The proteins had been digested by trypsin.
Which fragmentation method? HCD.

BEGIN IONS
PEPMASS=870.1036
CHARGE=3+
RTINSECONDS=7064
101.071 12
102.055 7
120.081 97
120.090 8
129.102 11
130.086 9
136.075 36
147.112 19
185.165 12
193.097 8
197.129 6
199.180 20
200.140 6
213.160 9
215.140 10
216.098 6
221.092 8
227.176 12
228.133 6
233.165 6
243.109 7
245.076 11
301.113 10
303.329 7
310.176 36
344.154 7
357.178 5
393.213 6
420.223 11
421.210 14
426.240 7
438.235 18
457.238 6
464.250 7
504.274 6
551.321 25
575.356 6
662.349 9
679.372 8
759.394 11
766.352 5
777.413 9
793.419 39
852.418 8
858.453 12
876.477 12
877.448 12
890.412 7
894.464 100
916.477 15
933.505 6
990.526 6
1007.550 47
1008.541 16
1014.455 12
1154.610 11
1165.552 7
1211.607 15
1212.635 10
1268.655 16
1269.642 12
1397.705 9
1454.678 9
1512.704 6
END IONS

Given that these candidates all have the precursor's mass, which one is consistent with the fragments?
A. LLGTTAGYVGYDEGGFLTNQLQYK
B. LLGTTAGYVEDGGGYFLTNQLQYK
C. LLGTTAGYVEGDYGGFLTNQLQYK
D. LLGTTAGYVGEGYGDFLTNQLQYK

Choice A, LLGTTAGYVGYDEGGFLTNQLQYK.

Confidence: 99%
Peak labels: 101.071 immonium Q; 102.055 immonium E; 120.081 immonium F; 129.102 y1-H2O; 130.086 y1-NH3; 136.075 immonium Y; 147.112 y1; 193.097 internal-GY-CO; 197.129 internal-LT-H2O; 199.180 a2; 215.140 internal-LT; 216.098 internal-TN; 221.092 internal-GY; 227.176 b2; 243.109 internal-NQ; 245.076 internal-DE; 310.176 y2; 344.154 internal-TNQ; 420.223 y3-H2O; 421.210 y3-NH3; 438.235 y3; 457.238 internal-LTNQ; 504.274 y8 2+; 551.321 y4; 662.349 y5-NH3; 679.372 y5; 759.394 b8-H2O; 777.413 b8; 793.419 y6; 876.477 b9; 877.448 y7-NH3; 894.464 y7; 933.505 b10; 990.526 y8-NH3; 1007.550 y8; 1154.610 y9; 1211.607 b12; 1268.655 y11; 1397.705 y12; 1454.678 b15; 1512.704 y13